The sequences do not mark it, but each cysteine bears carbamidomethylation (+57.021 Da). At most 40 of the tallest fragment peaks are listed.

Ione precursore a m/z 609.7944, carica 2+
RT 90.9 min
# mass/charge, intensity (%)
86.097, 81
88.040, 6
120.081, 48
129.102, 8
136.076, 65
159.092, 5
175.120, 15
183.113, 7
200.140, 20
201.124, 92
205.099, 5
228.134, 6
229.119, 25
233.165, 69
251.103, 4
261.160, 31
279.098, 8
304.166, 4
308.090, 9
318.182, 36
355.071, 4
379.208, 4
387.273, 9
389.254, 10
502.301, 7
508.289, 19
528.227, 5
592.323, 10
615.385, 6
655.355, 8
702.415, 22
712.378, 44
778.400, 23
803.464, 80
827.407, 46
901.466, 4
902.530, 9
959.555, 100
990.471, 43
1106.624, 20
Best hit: DLYDGFGYLR [0.99]
PTMs: none; Calculated monoisotopic mass: 1217.5717 Da; Precursor error: +2.1 ppm; Share of listed intensity explained: 50%; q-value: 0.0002; Observed mass: 1217.574 Da; Order taken from the database: D1-L2, G7-L9
Labelled peaks:
  86.097 imm. L/I
  88.040 a1
  120.081 imm. F
  136.076 imm. Y
  175.120 y1
  201.124 a2
  205.099 internal-GF
  229.119 b2
  251.103 internal-YD-CO
  279.098 internal-YD
  508.289 y4
  655.355 y5
  712.378 y6
  827.407 y7
  990.471 y8
Probably co-isolated: IFGVTSLDIVR, charge 2, m/z 610.36; its peaks: b2 261.160, b3 318.182, y3 387.273, y4 502.301, y5 615.385, y6 702.415, y7 803.464, y8 902.530, y9 959.555, y10 1106.624

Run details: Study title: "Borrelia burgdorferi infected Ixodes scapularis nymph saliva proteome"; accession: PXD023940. Proteins were cut into peptides with trypsin. Tandem mass spectra were obtained on Q Exactive.